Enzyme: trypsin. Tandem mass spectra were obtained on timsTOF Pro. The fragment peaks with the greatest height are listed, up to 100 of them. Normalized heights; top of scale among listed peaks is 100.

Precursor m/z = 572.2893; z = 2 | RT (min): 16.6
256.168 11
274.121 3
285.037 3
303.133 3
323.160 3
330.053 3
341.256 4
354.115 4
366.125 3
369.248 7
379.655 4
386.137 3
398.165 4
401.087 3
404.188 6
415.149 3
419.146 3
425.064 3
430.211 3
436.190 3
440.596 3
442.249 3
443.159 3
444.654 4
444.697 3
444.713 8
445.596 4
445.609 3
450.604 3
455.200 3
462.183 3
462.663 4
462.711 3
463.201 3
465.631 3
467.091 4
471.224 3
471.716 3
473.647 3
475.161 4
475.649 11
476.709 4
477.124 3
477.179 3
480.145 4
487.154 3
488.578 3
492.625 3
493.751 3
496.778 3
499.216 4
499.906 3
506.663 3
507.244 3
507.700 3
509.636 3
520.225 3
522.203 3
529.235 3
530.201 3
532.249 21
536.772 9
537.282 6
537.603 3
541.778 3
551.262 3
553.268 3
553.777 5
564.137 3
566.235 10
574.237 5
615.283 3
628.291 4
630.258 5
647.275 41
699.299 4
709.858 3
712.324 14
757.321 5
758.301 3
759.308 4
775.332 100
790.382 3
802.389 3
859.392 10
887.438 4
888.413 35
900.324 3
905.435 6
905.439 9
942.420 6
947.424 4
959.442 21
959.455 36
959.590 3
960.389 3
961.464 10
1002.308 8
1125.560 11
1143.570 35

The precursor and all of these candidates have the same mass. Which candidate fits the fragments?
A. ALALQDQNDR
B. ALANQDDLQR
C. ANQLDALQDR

A: ALALQDQNDR. Matching the b and y ions to the spectrum gives 10 for A, 5 for B and 1 for C.

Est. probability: 99%
Peak annotations: 256.168 b3, 341.256 a4, 369.248 b4, 379.655 y6-17^2+, 404.188 y3, 444.713 y7^2+, 471.224 y8-18^2+, 471.716 y8-17^2+, 532.249 y4, 536.772 y9^2+, 630.258 y5-17, 647.275 y5, 757.321 y6-18, 758.301 y6-17, 775.332 y6, 888.413 y7, 942.420 y8-17, 959.455 y8, 1143.570 p